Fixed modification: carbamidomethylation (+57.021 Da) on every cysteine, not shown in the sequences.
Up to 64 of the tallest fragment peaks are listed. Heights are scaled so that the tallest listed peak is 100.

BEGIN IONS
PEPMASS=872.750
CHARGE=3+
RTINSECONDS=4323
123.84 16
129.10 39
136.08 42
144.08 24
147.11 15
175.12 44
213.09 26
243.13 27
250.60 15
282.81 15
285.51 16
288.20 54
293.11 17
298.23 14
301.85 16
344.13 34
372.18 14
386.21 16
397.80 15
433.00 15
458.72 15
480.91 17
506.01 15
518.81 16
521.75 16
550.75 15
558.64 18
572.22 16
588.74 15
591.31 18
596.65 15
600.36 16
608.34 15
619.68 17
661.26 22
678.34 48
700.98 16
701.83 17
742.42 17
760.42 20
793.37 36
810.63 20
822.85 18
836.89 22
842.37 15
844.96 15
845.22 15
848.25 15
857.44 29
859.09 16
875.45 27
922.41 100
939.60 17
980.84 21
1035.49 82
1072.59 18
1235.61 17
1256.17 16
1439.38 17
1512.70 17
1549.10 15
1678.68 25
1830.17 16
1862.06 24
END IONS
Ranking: {"EIEKFLDPDMYSLLEDSTSDLR": "high, 99%"}
Chemical formula: C114H178N26O42S; Calculated monoisotopic mass: 2615.2313 Da; Backbone bonds with an ion: 12 of 21; Protein: GPN-loop GTPase 3 (GPN3, Q9UHW5); Protein positions: 186-207; Observed mass: 2615.228 Da; Residues the ladder does not order: E1-I2, K4-L6, P8-Y11, S12-L13, T18-D20
Explained peaks: imm Y (136.08), y1 (175.12), internal DP (213.09), b2 (243.13), y2 (288.20), internal PDM (344.13), b3 (372.18), y3-NH3 (386.21), y5 (591.31), y6 (678.34), b6-H2O (742.42), b6 (760.42), y7 (793.37), b7-H2O (857.44), b7 (875.45), y8 (922.41), y9 (1035.49), y11 (1235.61)

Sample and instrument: Sample source (organism): Homo sapiens. Recorded for this sample: clinical group: histologically normal; time: fetal; material: ovary; extract: basic reversed-phase peptide fractionation; method: basic reversed-phase fractionation, LTQ Orbitrap Elite; fraction: 19. Digestion: trypsin. Precursor fragmentation: HCD.